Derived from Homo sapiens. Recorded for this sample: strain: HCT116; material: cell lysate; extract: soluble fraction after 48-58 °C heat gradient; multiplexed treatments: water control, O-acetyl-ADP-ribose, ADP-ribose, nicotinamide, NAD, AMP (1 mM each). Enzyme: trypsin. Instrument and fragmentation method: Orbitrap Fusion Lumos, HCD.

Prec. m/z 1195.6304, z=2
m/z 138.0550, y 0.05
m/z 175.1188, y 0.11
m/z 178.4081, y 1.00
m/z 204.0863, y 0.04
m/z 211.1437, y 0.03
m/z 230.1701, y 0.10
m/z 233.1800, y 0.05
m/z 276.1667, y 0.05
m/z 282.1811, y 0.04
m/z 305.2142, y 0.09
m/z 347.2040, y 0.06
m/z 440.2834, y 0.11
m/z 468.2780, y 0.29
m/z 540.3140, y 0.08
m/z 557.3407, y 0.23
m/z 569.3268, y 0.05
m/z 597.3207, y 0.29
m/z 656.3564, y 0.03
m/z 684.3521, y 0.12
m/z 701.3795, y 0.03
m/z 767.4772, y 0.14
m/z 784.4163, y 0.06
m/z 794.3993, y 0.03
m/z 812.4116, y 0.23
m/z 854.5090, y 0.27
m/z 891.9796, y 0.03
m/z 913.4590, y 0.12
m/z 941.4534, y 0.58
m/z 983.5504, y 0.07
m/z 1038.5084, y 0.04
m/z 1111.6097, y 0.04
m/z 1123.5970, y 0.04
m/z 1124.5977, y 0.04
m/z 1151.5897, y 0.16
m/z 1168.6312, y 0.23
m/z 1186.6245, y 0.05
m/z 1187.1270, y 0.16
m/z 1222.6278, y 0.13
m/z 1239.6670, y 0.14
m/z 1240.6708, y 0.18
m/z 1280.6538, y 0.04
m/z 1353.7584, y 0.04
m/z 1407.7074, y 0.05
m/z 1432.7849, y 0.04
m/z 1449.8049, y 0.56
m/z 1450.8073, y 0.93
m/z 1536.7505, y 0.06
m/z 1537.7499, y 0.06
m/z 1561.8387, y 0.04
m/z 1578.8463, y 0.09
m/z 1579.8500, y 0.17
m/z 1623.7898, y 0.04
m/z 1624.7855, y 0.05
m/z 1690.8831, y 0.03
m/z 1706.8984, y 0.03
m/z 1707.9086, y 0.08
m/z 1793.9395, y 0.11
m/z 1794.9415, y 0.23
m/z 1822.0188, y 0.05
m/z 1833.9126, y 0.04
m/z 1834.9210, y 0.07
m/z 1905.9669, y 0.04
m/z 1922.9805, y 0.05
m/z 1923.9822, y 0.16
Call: (tmtpro)-YESQEPLAGQESPLPLATR (almost certain, 99%)
Modified residues: a TMTpro tag on the N-terminus; Elemental formula: C99[13C]7H169N25[15N]2O35; Backbone bonds with an ion: 16 of 18; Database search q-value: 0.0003; Protein match: 182 kDa tankyrase-1-binding protein (TNKS1BP1, Q9C0C2); Location: 590-608; Neutral mass: 2389.246 Da; Order not shown by the fragments: P13-L14, P15-L16
What each peak is: y14+i (1450.8073); b5 (941.4534); y14 (1449.8049); b1 (468.2780); b2 (597.3207); y8 (854.5090); b4 (812.4116); y5 (557.3407); y11 (1168.6312); y12+i (1240.6708); b7 (1151.5897); p-NH3²⁺ (1187.1270); y7 (767.4772); y12 (1239.6670); b8 (1222.6278); a5 (913.4590); b3 (684.3521); a1 (440.2834); y1 (175.1188); y17 (1793.9395); whole tag (305.2142); y15 (1578.8463); y5-NH3 (540.3140); b14+i (1834.9210); y9 (983.5504); a4 (784.4163); b11+i (1537.7499); y3 (347.2040); b11 (1536.7505); a2 (569.3268); y18 (1922.9805); p-H2O²⁺ (1186.6245); b12+i (1624.7855); b10 (1407.7074); y2 (276.1667); a7+i (1124.5977); b6 (1038.5084); a7 (1123.5970); y18-NH3 (1905.9669); y10 (1111.6097); y14-NH3 (1432.7849); b14 (1833.9126); b12 (1623.7898); int(PLA) (282.1811); int(PL) (211.1437); a3 (656.3564); y16 (1706.8984); b4-H2O (794.3993)